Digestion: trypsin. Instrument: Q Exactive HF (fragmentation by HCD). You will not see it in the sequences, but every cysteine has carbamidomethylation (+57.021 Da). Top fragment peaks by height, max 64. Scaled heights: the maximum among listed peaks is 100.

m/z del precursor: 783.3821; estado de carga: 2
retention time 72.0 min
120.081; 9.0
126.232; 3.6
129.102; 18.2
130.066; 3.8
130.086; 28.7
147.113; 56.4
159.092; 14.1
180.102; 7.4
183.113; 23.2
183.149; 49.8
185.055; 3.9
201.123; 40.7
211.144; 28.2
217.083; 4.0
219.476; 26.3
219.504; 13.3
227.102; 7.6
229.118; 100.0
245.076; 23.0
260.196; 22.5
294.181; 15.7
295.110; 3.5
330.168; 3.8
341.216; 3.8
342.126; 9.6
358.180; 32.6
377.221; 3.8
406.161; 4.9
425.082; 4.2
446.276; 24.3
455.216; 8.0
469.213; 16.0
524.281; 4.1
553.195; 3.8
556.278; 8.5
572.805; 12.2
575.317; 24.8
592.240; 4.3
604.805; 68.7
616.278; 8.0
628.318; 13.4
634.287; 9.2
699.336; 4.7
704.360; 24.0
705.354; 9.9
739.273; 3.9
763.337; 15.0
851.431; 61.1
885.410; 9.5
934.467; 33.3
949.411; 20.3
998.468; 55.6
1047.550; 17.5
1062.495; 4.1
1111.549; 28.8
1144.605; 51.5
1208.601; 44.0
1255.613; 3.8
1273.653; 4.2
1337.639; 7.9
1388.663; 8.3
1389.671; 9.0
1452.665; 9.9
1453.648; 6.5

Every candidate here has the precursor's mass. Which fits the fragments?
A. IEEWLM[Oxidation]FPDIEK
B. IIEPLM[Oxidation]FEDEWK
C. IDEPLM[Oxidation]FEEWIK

Candidate C: IDEPLM[Oxidation]FEEWIK. Count the b and y ions that match: 3 for A, 2 for B and 15 for C.

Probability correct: 99%
Fragment assignments: 120.081: immonium F, 129.102: y1-18, 130.086: y1-17, 147.113: y1, 159.092: immonium W, 183.149: PL-28 internal, 201.123: a2, 211.144: PL internal, 217.083: DE-28 internal, 227.102: EP internal, 229.118: b2, 245.076: DE internal, 260.196: y2, 295.110: M[Oxidation]F internal, 330.168: a3, 342.126: DEP internal, 358.180: PLM[Oxidation] internal, 406.161: FEE internal, 446.276: y3, 455.216: b4, 524.281: y8-64^2+, 553.195: M[Oxidation]FEE internal, 556.278: y8^2+, 572.805: y9-64^2+, 575.317: y4, 592.240: FEEW internal, 604.805: y9^2+, 634.287: PLM[Oxidation]FE internal, 704.360: y5, 763.337: PLM[Oxidation]FEE internal, 851.431: y6, 934.467: y7-64, 998.468: y7, 1047.550: y8-64, 1111.549: y8, 1144.605: y9-64, 1208.601: y9, 1273.653: y10-64, 1337.639: y10, 1452.665: y11